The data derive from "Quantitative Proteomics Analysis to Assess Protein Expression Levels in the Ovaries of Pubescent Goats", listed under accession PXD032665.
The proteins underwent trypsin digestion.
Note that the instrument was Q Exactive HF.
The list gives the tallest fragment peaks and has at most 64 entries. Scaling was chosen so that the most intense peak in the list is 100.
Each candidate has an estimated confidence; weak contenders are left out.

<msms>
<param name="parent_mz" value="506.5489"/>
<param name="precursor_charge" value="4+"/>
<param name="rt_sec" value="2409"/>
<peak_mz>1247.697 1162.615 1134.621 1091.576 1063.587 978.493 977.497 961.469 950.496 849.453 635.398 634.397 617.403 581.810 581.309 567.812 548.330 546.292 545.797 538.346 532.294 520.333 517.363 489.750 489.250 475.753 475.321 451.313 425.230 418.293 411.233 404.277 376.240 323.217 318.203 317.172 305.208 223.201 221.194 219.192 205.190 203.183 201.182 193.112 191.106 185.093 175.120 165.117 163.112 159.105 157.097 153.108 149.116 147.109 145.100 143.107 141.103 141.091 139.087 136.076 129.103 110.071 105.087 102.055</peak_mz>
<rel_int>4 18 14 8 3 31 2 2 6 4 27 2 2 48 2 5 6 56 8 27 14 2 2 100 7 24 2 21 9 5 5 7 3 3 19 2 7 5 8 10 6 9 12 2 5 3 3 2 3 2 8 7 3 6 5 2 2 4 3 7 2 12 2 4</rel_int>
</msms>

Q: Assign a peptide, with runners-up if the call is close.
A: [iTRAQ8plex]-RVC[Carbamidomethyl]EEIAIIPSK[iTRAQ8plex], confident

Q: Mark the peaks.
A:
451.313	y1
538.346	y2
635.398	y3
318.203	y3^2+
849.453	b4
425.230	b4^2+
978.493	b5
489.750	b5^2+
1091.576	b6
546.292	b6^2+
1162.615	b7
581.810	b7^2+
520.333	y2-H2O
961.469	b5-NH3
950.496	a5
1063.587	a6
1134.621	a7
157.097	int. PS-CO
185.093	int. PS
102.055	imm E